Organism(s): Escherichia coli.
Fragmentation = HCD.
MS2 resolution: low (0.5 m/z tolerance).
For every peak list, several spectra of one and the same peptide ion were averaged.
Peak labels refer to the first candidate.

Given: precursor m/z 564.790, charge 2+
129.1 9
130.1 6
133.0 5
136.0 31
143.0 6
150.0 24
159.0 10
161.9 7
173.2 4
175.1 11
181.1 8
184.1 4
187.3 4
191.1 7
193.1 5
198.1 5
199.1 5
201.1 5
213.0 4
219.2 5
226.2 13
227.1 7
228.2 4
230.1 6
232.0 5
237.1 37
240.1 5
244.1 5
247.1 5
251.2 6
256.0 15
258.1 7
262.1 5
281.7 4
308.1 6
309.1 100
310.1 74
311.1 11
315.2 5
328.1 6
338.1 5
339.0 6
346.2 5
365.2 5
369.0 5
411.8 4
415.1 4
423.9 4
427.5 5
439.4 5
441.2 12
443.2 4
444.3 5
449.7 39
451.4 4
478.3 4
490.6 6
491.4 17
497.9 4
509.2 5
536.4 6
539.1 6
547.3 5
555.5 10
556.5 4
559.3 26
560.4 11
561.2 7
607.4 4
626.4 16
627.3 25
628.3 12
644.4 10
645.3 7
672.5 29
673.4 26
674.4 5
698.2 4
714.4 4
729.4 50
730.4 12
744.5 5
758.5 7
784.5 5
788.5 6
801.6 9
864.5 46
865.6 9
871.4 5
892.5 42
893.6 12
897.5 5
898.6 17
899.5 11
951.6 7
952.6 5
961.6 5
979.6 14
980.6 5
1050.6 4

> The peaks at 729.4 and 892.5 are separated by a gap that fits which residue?
Taking the difference yields 163.1, in agreement with tyrosine (Y), residue mass 163.1.

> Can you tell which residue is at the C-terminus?
The residue is methionine (M).

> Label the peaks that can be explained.
129.1 a1, 136.0 Imm-Y, 150.0 y1, 219.2 y2-H2O, 230.1 a2, 237.1 y2, 240.1 b2-H2O, 258.1 b2, 444.3 a4, 559.3 b5, 560.4 b5 M+1, 644.4 a6, 672.5 b6, 729.4 b7, 730.4 b7 M+1, 871.4 y8, 892.5 b8, 893.6 b8 M+1, 961.6 b9-H2O, 979.6 b9, 980.6 b9 M+1

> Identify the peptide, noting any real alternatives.
RTTLSLGYSM (99%)

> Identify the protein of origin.
Uncharacterized protein YdiY (ydiY, P76206), residues 243 to 252.

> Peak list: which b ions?
b2, b5, b6, b7, b8 and b9.